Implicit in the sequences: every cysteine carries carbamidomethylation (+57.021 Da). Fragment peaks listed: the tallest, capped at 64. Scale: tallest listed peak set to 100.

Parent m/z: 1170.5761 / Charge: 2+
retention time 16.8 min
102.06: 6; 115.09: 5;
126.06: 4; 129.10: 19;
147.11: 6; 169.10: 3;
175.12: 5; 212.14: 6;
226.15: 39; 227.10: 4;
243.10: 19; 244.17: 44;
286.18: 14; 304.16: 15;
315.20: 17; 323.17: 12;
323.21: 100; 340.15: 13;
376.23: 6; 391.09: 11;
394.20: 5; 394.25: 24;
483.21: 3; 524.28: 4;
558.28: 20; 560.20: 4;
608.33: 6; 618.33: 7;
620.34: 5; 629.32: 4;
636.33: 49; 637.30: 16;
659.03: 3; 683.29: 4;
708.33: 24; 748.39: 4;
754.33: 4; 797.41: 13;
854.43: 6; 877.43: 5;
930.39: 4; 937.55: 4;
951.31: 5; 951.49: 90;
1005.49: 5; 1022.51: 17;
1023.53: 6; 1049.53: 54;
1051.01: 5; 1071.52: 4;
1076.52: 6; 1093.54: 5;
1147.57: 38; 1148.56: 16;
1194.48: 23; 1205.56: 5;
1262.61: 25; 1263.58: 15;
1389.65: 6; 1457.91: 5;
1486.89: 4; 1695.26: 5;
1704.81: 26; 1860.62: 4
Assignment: [+42.0106]-AEPPKAPEQEQAAPGPAAGGEAPK (99%)
Modified residues: acetylation on the N-terminus
Molecular formula: C101H158N28O36
Precursor mass error: -0.7 ppm
Protein's organism: Homo sapiens
Neutral mass: 2339.138 Da
Order not shown by the fragments: A1-E2, P4-A6, P7-A12, P16-A17, G19-E21
Explained peaks: 147.11 = y1; 244.17 = y2; 315.20 = y3; 558.28 = y6; 629.32 = y7; 797.41 = y9; 854.43 = y10; 951.49 = y11; 1022.51 = y12; 1704.81 = y18; 1049.53 = y22^2; 243.10 = b2; 340.15 = b3; 636.33 = b6; 1389.65 = b13; 129.10 = y1-H2O; 226.15 = y2-H2O; 1005.49 = y12-NH3; 1076.52 = y13-NH3; 618.33 = b6-H2O; 608.33 = a6; 169.10 = int AP; 227.10 = int EP; 323.17 = int APGP; 323.21 = int PPK; 483.21 = int PAAGGE; 620.34 = int PPKAPE; 683.29 = int PEQEQA; 102.06 = imm E

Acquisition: Origin (species): Homo sapiens. Sample details: run type: fraction series; material: post-mortem brain tissue; clinical group: dementia; fraction: ERLIC fraction 13. For digestion, trypsin was used. Fragmentation | HCD.